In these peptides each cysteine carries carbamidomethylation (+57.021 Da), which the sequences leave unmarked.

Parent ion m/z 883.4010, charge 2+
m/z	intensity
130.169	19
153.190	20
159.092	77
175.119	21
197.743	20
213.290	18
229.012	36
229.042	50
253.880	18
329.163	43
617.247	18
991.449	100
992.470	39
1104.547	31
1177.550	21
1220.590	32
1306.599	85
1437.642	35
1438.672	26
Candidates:
1) AAWMSDISQCVDNIR (high)
Modified residues: only the fixed ones
Chemical formula: C73H116N22O25S2
Calculated monoisotopic mass: 1764.7923 Da
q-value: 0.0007
Neutral mass: 1764.787 Da
What each peak is: imm W (159.092); y1 (175.119); b3 (329.163); y8 (991.449); y9 (1104.547); y11 (1306.599); y12 (1437.642)

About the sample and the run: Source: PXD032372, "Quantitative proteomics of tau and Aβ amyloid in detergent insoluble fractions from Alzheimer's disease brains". Species sampled: Homo sapiens. Enzyme used for proteolysis: trypsin. Recorded with HCD fragmentation (instrument: Orbitrap Eclipse).